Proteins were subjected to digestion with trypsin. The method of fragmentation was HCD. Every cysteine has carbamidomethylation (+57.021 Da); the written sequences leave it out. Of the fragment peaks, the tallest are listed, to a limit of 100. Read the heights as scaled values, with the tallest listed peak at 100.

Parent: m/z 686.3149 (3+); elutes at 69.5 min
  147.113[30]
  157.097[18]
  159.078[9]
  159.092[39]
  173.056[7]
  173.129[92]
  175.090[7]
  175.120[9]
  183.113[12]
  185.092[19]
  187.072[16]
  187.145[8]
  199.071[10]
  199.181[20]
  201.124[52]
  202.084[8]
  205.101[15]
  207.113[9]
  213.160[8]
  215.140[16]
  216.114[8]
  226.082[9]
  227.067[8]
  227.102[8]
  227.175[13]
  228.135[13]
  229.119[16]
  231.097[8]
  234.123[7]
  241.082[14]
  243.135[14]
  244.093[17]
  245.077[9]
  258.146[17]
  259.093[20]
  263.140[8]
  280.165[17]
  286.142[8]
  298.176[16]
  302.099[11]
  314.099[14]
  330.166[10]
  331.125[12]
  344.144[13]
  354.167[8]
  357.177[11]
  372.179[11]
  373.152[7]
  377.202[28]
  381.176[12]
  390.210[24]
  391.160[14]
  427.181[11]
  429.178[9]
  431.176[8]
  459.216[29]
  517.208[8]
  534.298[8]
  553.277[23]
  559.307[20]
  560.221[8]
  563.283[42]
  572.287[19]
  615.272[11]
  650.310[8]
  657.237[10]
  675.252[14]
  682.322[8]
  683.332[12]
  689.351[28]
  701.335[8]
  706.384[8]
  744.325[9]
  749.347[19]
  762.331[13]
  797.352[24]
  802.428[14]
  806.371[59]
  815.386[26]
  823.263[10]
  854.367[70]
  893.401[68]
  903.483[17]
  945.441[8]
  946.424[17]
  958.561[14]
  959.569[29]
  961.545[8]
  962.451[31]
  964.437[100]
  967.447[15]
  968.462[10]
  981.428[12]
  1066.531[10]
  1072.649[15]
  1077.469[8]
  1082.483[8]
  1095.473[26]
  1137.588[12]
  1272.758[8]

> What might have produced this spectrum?
TVEEIENFMASGGEWTEK, probability 99%

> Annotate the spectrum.
147.11: y1; 159.08: AS internal; 159.09: W immonium; 173.13: a2; 183.11: b2-H2O; 187.07: GE internal; 201.12: b2; 202.08: SGG internal; 215.14: EI-CO internal; 226.08: EN-H2O internal; 229.12: VE internal; 231.10: TE internal; 241.08: EE-H2O internal; 243.14: EI internal; 244.09: EN internal; 258.15: y2-H2O; 259.09: EE internal; 330.17: b3; 331.13: SGGE internal; 354.17: EEI-H2O internal; 357.18: IEN internal; 372.18: EEI internal; 373.15: GEW internal; 377.20: y3; 391.16: ENF internal; 563.28: y4; 683.33: b6-H2O; 701.34: b6; 749.35: y6; 806.37: y7; 815.39: b7; 893.40: y8; 946.42: y9-H2O; 962.45: b8; 964.44: y9; 1077.47: y10-H2O; 1095.47: y10

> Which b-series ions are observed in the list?
b2, b3, b6, b7 and b8.

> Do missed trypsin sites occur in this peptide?
The peptide contains none.